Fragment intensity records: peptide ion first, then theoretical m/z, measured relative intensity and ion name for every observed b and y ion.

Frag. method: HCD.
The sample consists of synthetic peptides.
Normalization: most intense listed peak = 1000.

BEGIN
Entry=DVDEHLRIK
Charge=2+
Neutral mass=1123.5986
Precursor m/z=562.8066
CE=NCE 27
mz, Rel. Int., assignment
147.11, 180, y1
215.10, 340, b2
260.20, 160, y2
330.13, 260, b3
333.72, 210, y5++
398.25, 570, y6++
416.30, 370, y3
433.21, 340, b7++
455.76, 1000, y7++
459.17, 60, b4
489.75, 200, b8++
505.29, 870, y8++
529.38, 450, y4
596.23, 240, b5
666.44, 500, y5
709.32, 130, b6
795.48, 200, y6
865.42, 170, b7
910.51, 500, y7
978.50, 120, b8
END

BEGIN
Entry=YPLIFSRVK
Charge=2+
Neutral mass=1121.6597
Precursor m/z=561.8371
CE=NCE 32
mz, Rel. Int., assignment
147.11, 40, y1
246.18, 10, y2
261.12, 320, b2
374.21, 250, b3
375.24, 20, y6++
402.28, 20, y3
431.78, 90, y7++
439.25, 20, b7++
480.31, 1000, y8++
487.29, 70, b4
488.78, 10, b8++
489.31, 150, y4
636.38, 760, y5
749.47, 650, y6
862.55, 620, y7
877.49, 20, b7
959.60, 130, y8
976.56, 10, b8
END

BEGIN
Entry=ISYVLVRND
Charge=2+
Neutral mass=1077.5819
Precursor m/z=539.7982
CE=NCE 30
mz, Rel. Int., assignment
134.04, 20, y1
201.12, 260, b2
248.09, 20, y2
364.19, 130, b3
404.19, 180, y3
439.74, 40, y7++
463.26, 120, b4
503.26, 420, y4
576.34, 20, b5
616.34, 1000, y5
715.41, 580, y6
831.51, 40, b7
878.47, 600, y7
965.51, 600, y8
END

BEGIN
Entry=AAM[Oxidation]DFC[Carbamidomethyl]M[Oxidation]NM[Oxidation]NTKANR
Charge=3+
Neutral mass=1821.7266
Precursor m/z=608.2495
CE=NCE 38
mz, Rel. Int., assignment
143.08, 490, b2
175.12, 350, y1
289.16, 350, y2
290.12, 180, b3
295.17, 60, y5++
352.20, 30, y6++
360.20, 1000, y3
405.14, 120, b4
425.71, 120, y7++
482.74, 170, y8++
488.29, 510, y4
556.25, 160, y9++
589.34, 460, y5
636.27, 270, y10++
703.38, 550, y6
709.80, 100, y11++
767.32, 80, y12++
850.42, 90, y7
964.46, 210, y8
1111.50, 30, y9
END

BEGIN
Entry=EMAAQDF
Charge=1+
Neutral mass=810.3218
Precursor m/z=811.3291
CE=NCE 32
mz, Rel. Int., assignment
166.09, 917, y1
261.09, 833, b2
281.11, 267, y2
332.13, 1000, b3
403.16, 350, b4
409.17, 317, y3
END

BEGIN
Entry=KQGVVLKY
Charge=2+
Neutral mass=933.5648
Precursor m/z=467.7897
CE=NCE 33
mz, Rel. Int., assignment
182.08, 895, y1
257.16, 263, b2
310.18, 1000, y2
314.18, 53, b3
413.25, 211, b4
423.26, 211, y3
512.32, 579, b5
522.33, 105, y4
625.40, 895, b6
678.42, 263, y6
753.50, 158, b7
806.48, 158, y7
END

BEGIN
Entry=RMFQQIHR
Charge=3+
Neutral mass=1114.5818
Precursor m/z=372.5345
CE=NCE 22
mz, Rel. Int., assignment
156.59, 110, y2++
175.12, 253, y1
213.13, 110, y3++
277.16, 22, y4++
282.14, 209, b4++
288.15, 319, b2
312.18, 1000, y2
346.17, 132, b5++
414.73, 22, y6++
425.26, 769, y3
435.22, 527, b3
471.24, 44, b7++
480.25, 44, y7++
553.32, 472, y4
563.28, 615, b4
681.38, 33, y5
691.33, 450, b5
804.42, 66, b6
END

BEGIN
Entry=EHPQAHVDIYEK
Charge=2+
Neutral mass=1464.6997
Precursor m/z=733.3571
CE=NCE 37
mz, Rel. Int., assignment
147.11, 250, y1
267.11, 1000, b2
276.16, 180, y2
364.16, 20, b3
439.22, 180, y3
452.23, 20, y7++
457.71, 160, b8++
492.22, 20, b4
514.25, 20, b9++
552.30, 140, y4
563.26, 20, b5
600.31, 220, y10++
660.30, 10, b11++
667.33, 180, y5
700.32, 40, b6
766.40, 110, y6
799.38, 10, b7
903.46, 150, y7
914.41, 90, b8
974.49, 150, y8
1027.50, 40, b9
1102.55, 20, y9
1199.61, 420, y10
END

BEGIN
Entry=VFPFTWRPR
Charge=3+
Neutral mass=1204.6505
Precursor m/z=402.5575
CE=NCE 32
mz, Rel. Int., assignment
175.12, 200, y1
247.14, 30, b2
272.17, 80, y2
307.68, 20, y4++
358.20, 80, y5++
431.74, 240, y6++
480.26, 1000, y7++
553.80, 90, y8++
614.35, 40, y4
715.40, 90, y5
862.47, 90, y6
END

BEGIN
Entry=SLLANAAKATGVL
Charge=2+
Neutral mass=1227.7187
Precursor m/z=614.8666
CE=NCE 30
mz, Rel. Int., assignment
132.10, 360, y1
201.12, 1000, b2
231.17, 90, y2
288.19, 20, y3
314.21, 640, b3
385.24, 140, b4
389.24, 30, y4
460.28, 20, y5
499.29, 50, b5
499.79, 50, b11++
514.81, 10, y11++
570.32, 120, b6
588.37, 170, y6
641.36, 60, b7
659.41, 320, y7
730.45, 200, y8
840.49, 80, b9
844.49, 440, y9
915.53, 470, y10
941.54, 60, b10
998.56, 260, b11
1028.61, 170, y11
1097.63, 60, b12
END

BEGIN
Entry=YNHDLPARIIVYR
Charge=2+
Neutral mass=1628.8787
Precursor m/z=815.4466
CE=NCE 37
mz, Rel. Int., assignment
175.12, 430, y1
278.11, 10, b2
338.18, 80, y2
415.17, 120, b3
437.25, 50, y3
484.24, 40, b8++
494.31, 80, y8++
530.20, 300, b4
540.78, 40, b9++
550.33, 50, y4
550.85, 1000, y9++
597.32, 40, b10++
608.36, 70, y10++
643.28, 110, b5
646.86, 30, b11++
663.42, 80, y5
676.89, 80, y11++
733.91, 50, y12++
967.47, 20, b8
987.61, 70, y8
1080.56, 20, b9
1100.69, 50, y9
1193.64, 10, b10
1292.71, 40, b11
1455.77, 10, b12
END